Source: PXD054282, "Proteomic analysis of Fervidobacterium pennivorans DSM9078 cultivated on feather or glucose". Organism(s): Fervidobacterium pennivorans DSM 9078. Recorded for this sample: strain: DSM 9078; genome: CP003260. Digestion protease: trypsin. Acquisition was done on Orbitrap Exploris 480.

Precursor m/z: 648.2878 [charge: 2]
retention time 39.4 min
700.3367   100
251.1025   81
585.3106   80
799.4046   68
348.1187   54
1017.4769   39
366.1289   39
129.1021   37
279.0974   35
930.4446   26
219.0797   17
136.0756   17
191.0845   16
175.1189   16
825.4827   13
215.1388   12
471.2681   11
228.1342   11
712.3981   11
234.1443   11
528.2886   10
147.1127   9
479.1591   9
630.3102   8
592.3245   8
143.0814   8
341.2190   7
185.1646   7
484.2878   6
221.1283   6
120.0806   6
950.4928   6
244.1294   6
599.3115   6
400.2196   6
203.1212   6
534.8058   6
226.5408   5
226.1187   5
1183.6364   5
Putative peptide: DYSMVDGGPAQR
Reliability: 99%
Precursor mass error: -0.1 ppm | Backbone bonds with an ion: 8 of 11 | Source protein: DNA replication and repair protein RecF (recF, H9UDK5) | Residues: 129-140 | Taxon: Fervidobacterium pennivorans
Labelled peaks:
ion	m/z
y1	175.1189
y4	471.2681
y5	528.2886
y6	585.3106
y7	700.3367
y8	799.4046
y9	930.4446
y10	1017.4769
b2	279.0974
b3	366.1289
b3-H2O	348.1187
b4-H2O	479.1591
a2	251.1025
internal SM-CO	191.0845
internal SM	219.0797
internal GPA	226.1187
immonium Y	136.0756